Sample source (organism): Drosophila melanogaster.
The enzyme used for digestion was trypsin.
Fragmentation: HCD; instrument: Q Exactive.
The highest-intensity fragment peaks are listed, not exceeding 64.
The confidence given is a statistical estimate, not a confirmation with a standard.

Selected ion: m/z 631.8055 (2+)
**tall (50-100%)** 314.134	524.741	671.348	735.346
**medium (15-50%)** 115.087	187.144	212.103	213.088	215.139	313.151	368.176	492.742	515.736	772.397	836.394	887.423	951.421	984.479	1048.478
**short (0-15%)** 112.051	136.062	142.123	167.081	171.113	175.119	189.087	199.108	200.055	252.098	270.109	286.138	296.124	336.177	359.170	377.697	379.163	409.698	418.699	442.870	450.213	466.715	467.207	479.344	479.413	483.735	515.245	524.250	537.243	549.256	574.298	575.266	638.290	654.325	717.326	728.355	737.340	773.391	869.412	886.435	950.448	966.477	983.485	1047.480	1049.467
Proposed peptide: ITPN(deam)TPTSQM(ox)R
Estimated confidence: 99%
Explained intensity: 78%
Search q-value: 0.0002
Order taken from the database: Q9-M10
Peak annotations:
TP-CO internal: 171.113
y1: 175.119
a2: 187.144
TS internal: 189.087
TP internal: 199.108
PN(deam) internal: 213.088
b2: 215.139
PTS internal: 286.138
TPN(deam)-H2O internal: 296.124
TPN(deam) internal: 314.134
y6-CH4SO++: 336.177
y6-H2O++: 359.170
y6++: 368.176
y7-H2O++: 409.698
y7++: 418.699
y3: 450.213
y8-H2O++: 467.207
y9-CH4SO++: 492.742
y9-H2O++: 515.736
y9++: 524.741
y4: 537.243
y5-CH4SO: 574.298
y10++: 575.266
y5: 638.290
y6-CH4SO: 671.348
y6: 735.346
y7-CH4SO: 772.397
y7: 836.394
y8-CH4SO: 887.423
y8: 951.421
y9-CH4SO: 984.479
y9: 1048.478